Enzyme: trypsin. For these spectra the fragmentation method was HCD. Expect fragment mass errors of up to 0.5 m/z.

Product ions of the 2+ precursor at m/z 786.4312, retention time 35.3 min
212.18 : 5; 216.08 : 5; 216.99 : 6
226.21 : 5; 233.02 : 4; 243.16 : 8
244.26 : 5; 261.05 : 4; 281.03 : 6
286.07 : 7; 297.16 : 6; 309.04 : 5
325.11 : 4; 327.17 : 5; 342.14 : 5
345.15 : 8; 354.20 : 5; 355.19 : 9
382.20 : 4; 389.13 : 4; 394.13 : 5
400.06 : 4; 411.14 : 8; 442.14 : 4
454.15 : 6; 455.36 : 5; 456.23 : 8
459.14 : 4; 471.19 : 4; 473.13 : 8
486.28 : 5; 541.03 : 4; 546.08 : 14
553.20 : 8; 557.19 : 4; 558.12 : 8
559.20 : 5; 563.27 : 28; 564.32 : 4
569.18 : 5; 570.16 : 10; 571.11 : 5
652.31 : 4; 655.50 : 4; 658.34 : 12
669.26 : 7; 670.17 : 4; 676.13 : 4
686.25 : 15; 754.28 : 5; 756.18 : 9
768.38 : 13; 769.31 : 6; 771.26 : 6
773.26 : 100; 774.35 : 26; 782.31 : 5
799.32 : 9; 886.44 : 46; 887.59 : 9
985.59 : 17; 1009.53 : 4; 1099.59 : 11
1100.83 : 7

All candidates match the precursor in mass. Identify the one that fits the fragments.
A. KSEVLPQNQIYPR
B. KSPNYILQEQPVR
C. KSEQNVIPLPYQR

KSEQNVIPLPYQR, candidate C. b and y ion matches: 7 for A, 3 for B and 13 for C.

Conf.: almost certain
Labelled peaks: 216.08 b2 | 286.07 y2-17 | 327.17 b3-18 | 345.15 b3 | 456.23 b4-17 | 473.13 b4 | 563.27 y4 | 564.32 y4 M+1 | 569.18 b5-18 | 570.16 b5-17 | 571.11 b5-17 M+1 | 658.34 y5-18 | 669.26 b6-17 | 670.17 b6-17 M+1 | 686.25 b6 | 773.26 y6 | 774.35 y6 M+1 | 782.31 b7-17 | 799.32 b7 | 886.44 y7 | 887.59 y7 M+1 | 985.59 y8 | 1009.53 b9 | 1099.59 y9